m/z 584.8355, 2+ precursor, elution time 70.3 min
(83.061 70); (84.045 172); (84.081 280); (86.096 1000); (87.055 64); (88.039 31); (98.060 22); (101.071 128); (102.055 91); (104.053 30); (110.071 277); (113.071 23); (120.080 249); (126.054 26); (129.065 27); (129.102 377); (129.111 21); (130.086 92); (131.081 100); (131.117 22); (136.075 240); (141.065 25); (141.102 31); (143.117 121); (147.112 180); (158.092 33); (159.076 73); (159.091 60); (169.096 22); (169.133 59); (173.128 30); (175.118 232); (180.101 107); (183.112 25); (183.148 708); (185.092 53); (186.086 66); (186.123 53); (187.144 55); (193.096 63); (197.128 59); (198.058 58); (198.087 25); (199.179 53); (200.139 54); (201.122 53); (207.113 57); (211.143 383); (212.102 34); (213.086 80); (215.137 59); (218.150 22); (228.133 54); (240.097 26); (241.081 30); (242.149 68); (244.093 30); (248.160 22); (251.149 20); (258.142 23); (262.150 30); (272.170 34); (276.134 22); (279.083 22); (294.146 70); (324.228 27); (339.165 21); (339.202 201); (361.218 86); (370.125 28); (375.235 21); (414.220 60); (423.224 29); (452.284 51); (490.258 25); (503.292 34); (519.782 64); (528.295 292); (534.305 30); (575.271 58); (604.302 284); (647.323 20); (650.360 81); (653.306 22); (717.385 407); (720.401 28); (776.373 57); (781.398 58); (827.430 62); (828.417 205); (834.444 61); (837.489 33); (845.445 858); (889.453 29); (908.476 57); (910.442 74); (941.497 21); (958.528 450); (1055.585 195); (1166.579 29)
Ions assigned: 175.12 (y1); 262.15 (y2); 361.22 (y3); 490.26 (y4); 604.30 (y5); 717.39 (y6); 845.45 (y7); 423.22 (y7^2); 958.53 (y8); 1055.59 (y9); 528.30 (y9^2); 211.14 (b2); 324.23 (b3); 452.28 (b4); 158.09 (y1-NH3); 827.43 (y7-H2O); 828.42 (y7-NH3); 414.22 (y7-H2O^2); 941.50 (y8-NH3); 519.78 (y9-NH3^2); 183.15 (a2); 200.14 (LN-CO internal); 228.13 (LN internal); 242.15 (IQ internal); 244.09 (NE internal); 339.20 (PIQ internal); 84.05 (immonium E-H2O); 86.10 (immonium L/I); 87.06 (immonium N); 101.07 (immonium Q); 102.06 (immonium E); 129.11 (immonium R)
Assignment: IPIQLNEVSR, high, 99%
Modified residues: none
Molecular formula: C51H89N15O16
Precursor error: -4.0 ppm
Intensity explained: 59%
Bonds covered: 9 of 9
Protein's organism: Mytilus edulis
Order taken from the database: none

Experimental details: The biological source of the sample is Mytilus edulis. Sample conditions: material: digestive gland mitochondria; extract: phosphoprotein enrichment; treatment: normoxic control. The peptides come from proteins digested with trypsin. Tandem mass spectra were obtained on Q Exactive.